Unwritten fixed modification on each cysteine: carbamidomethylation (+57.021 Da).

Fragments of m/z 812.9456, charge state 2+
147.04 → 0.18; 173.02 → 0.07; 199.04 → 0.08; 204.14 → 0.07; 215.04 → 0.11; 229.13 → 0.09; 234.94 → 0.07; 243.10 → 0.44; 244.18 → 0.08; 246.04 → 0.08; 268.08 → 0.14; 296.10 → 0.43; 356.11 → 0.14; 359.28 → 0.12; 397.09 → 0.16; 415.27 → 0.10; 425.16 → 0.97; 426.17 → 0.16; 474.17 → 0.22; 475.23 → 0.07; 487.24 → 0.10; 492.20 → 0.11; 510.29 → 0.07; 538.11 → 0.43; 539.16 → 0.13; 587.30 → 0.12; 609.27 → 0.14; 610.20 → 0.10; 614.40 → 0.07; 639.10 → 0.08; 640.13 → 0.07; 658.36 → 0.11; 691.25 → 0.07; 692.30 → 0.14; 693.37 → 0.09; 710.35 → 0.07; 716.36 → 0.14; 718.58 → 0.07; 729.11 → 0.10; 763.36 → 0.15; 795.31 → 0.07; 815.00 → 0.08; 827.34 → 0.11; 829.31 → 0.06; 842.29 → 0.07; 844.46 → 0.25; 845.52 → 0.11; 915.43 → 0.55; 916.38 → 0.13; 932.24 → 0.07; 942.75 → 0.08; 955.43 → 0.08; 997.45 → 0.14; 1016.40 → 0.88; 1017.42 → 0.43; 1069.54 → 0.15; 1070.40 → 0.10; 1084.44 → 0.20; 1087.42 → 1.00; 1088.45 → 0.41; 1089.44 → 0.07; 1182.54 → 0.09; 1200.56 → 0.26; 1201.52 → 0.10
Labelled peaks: 147.04 is y1, 229.13 is y2-NH3, 246.04 is y2, 268.08 is a3, 296.10 is b3, 359.28 is y3, 397.09 is a4, 425.16 is b4, 426.17 is b4 isotope, 474.17 is y4, 475.23 is y4 isotope, 510.29 is a5, 538.11 is b5, 539.16 is b5 isotope, 587.30 is y5, 609.27 is b6, 692.30 is b7-H2O, 710.35 is b7, 716.36 is y6, 763.36 is b8-H2O, 827.34 is y7-NH3, 844.46 is y7, 845.52 is y7 isotope, 915.43 is y8, 916.38 is y8 isotope, 1016.40 is y9, 1017.42 is y9 isotope, 1069.54 is y10-H2O, 1070.40 is y10-H2O isotope, 1087.42 is y10, 1088.45 is y10 isotope, 1200.56 is y11, 1201.52 is y11 isotope
Top hit: (pyro)-QALELATAQELDLVK
Confidence in the match: confident, 99%
Mods: cyclisation to pyroglutamate on the N-terminus | Molecular formula: C72H121N17O25 | Share of listed intensity explained: 73% | Protein: Translation initiation factor IF-3 (infC, D6GPX8) | Protein positions: 55-69 | Species: Filifactor alocis | Observed mass: 1623.877 Da | Stretches of unproven order: Q1-L3

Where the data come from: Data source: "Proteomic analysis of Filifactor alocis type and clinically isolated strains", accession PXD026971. The sample analysed here came from Filifactor alocis. Experimental condition: material: cells; medium: fastidious anaerobe agar; time: 3 days; extract: tryptic digest (PreOmics iST). Digest: trypsin. Instrument = Orbitrap Fusion; fragmentation = HCD. Fragments were measured at unit resolution, so match them within 0.5 m/z.